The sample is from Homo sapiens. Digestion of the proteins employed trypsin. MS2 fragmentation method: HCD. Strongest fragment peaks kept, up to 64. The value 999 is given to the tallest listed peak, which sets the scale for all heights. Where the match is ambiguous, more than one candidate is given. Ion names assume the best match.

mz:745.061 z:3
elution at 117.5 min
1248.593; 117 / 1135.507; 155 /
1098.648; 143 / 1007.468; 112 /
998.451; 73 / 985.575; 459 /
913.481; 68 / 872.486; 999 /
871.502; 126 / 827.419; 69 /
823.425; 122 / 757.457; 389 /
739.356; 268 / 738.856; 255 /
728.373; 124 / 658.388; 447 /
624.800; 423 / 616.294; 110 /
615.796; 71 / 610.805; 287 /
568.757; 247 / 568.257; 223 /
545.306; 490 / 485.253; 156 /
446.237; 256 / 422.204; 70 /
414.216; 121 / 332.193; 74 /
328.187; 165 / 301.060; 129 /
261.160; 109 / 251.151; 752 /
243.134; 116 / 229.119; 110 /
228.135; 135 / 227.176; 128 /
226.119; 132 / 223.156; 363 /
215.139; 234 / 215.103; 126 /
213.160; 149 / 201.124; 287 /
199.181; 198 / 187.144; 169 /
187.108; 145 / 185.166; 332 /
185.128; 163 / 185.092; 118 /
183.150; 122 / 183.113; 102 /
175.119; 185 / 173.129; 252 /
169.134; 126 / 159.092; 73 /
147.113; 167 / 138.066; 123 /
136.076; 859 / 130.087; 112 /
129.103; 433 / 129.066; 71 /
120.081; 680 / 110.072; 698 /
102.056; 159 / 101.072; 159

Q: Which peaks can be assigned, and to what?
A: imm. E = 102.056, imm. H = 110.072, y1-H2O = 129.103, y1-NH3 = 130.087, imm. Y = 136.076, y1 = 147.113, internal VL-CO = 185.166, internal DV-CO = 187.108, internal LI-CO = 199.181, y2-NH3 = 201.124, internal VL = 213.160, internal DV = 215.103, internal EL-CO = 215.139, a2 = 223.156, internal LI = 227.176, internal ID = 229.119, internal EL = 243.134, b2 = 251.151, internal IDV = 328.187, y3 = 332.193, b3 = 414.216, b7^2+ = 422.204, y4 = 446.237, b4 = 485.253, y5 = 545.306, b9^2+ = 568.257, b9^2+ isotope = 568.757, b10-H2O^2+ = 615.796, b10^2+ = 624.800, y6 = 658.388, b6 = 728.373, b12^2+ = 738.856, b12^2+ isotope = 739.356, y7 = 757.457, y8 = 872.486, y9 = 985.575, y10 = 1098.648, b9 = 1135.507, b10 = 1248.593

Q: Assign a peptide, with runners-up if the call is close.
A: HLYAKDDYELIDVLVNNAK (almost certain)

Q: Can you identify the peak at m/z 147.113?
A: m/z 147.113 = y1; the last residue (K), charge 1+.

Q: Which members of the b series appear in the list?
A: b2, b3, b4, b6, b7, b9, b10 and b12.

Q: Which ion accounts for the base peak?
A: m/z: 872.486 | Ion: y8 | Description: the last 8 residues (DVLVNNAK), charge 1+